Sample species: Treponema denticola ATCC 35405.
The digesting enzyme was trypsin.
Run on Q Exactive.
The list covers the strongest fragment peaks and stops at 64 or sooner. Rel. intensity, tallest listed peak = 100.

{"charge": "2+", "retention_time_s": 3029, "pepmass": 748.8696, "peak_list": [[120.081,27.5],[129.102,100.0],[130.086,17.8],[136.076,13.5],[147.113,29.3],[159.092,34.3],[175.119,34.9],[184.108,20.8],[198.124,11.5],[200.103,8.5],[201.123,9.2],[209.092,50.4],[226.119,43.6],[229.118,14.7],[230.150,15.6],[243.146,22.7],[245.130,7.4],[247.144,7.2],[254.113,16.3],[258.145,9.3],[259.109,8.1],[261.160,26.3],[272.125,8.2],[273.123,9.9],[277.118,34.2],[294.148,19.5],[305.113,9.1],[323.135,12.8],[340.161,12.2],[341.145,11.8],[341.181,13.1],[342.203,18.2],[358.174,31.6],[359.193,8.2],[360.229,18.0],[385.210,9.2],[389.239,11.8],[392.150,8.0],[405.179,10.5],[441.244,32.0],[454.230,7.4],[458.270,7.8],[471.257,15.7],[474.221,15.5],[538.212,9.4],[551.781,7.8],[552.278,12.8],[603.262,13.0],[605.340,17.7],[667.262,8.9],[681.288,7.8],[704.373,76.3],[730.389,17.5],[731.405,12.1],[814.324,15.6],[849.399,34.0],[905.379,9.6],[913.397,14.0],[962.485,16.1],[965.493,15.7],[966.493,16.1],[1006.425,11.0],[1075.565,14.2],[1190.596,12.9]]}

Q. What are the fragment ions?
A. 147.113 y1 +K, 294.148 y2 +M(ox), 538.212 y4 +DE, 667.262 y5 +E, 814.324 y6 +F, 913.397 y7 +V, 243.146 b2 +NK, 358.174 b3 +D, 471.257 b4 +L, 342.203 b6++ +IV, 129.102 y1-H2O, 130.086 y1-NH3, 230.150 y2-CH4SO, 277.118 y2-NH3, 359.193 y3-CH4SO, 405.179 y3-H2O, 474.221 y4-CH4SO, 603.262 y5-CH4SO, 849.399 y7-CH4SO, 962.485 y8-CH4SO, 1075.565 y9-CH4SO, 1190.596 y10-CH4SO, 226.119 b2-NH3, 340.161 b3-H2O, 341.145 b3-NH3, 454.230 b4-NH3, 360.229 IVF internal, 120.081 imm F

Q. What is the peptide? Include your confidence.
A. NKDLIVFEDEM(ox)K
Posterior probability: 0.99

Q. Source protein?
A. Oxidoreductase, NAD-binding (TDE_0408, Q73QN5), residues 136 to 147.

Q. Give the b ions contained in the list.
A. b2, b3, b4 and b6.

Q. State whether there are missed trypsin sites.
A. Missed cleavage count: 1; located after K2.